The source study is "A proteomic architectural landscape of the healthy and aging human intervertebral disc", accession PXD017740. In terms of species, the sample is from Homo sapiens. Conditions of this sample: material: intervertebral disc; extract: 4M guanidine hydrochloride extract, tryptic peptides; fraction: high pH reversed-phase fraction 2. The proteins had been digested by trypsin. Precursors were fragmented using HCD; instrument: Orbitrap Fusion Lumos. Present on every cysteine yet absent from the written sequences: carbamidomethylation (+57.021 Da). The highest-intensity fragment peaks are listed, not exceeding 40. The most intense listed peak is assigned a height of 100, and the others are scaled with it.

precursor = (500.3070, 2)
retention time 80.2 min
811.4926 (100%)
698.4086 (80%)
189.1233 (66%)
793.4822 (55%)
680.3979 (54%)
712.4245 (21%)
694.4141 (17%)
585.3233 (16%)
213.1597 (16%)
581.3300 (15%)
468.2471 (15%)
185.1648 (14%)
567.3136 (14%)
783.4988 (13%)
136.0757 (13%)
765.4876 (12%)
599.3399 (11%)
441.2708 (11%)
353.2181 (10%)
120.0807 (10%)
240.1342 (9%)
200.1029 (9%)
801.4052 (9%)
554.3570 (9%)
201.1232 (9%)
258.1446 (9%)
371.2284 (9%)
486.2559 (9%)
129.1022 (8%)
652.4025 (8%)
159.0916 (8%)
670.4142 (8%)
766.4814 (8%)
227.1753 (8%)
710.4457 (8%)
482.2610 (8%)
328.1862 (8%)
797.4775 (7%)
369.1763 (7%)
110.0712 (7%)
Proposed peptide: EKEVVLLVA (0.99)
Chemical formula: C46H82N10O14
Theoretical neutral mass: 998.6012 Da
Explained intensity: 70%
Bond coverage: 5 of 8
From protein: Aggrecan core protein (ACAN, P16112)
Residues: 81-89
Precursor neutral mass: 998.599 Da
Cleavage: one end was not made by the enzyme
Order taken from the database: E1-K2, E3-V4, V8-A9
What each peak is: 185.1648 -> internal VL-CO, 189.1233 -> y2, 213.1597 -> internal VL, 227.1753 -> internal LL, 240.1342 -> b2-H2O, 258.1446 -> b2, 328.1862 -> internal EVV, 369.1763 -> b3-H2O, 441.2708 -> internal EVVL, 468.2471 -> b4-H2O, 486.2559 -> b4, 567.3136 -> b5-H2O, 585.3233 -> b5, 670.4142 -> a6, 680.3979 -> b6-H2O, 698.4086 -> b6, 783.4988 -> a7, 793.4822 -> b7-H2O, 811.4926 -> b7